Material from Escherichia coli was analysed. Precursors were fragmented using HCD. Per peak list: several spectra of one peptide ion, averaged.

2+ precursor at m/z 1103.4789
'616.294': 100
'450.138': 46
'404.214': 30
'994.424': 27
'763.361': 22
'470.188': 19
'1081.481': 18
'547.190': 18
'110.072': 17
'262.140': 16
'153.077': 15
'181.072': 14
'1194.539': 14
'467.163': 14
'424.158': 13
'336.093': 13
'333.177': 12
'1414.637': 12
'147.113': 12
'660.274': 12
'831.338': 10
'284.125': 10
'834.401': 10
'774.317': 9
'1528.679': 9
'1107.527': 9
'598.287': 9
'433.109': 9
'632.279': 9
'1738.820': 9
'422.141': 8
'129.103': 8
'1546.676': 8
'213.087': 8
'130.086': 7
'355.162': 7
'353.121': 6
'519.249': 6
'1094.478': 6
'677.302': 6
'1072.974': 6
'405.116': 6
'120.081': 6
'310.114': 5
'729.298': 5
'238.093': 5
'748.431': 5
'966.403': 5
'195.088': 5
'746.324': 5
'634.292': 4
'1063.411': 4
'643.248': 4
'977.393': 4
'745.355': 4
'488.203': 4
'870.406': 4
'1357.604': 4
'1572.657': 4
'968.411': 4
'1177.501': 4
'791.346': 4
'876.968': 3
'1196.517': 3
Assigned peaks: 147.113 [y1], 262.140 [y2], 333.177 [y3], 404.214 [y4], 519.249 [y5], 616.294 [y6], 763.361 [y7], 834.401 [y8], 994.424 [y9], 1107.527 [y10], 1194.539 [y11], 1357.604 [y12], 1414.637 [y13], 1528.679 [y14], 1738.820 [y16], 195.088 [b2], 129.103 [y1-H2O], 130.086 [y1-NH3], 598.287 [y6-H2O], 745.355 [y7-H2O], 977.393 [y9-NH3], 336.093 [b3-H2O], 450.138 [b4-H2O], 547.190 [b5-H2O], 660.274 [b6-H2O], 774.317 [b7-H2O], 831.338 [b8-H2O], 1572.657 [b14-H2O], 1094.478 [p-H2O^2+], 213.087 [int PD], 284.125 [int PDA], 355.162 [int PDAA], 470.188 [int PDAAD], 110.072 [imm(H)], 120.081 [imm(F)]
What it could be:
  HGD(+43.99)NPLNGYSIC(+57.02)AFPDAADK (confidence 99%)
Modified residues: carboxylation on D3 and carbamidomethylation on C12 | Monoisotopic mass: 2204.9433 Da | Cleavages seen: 16 of 19 | Organism: Escherichia coli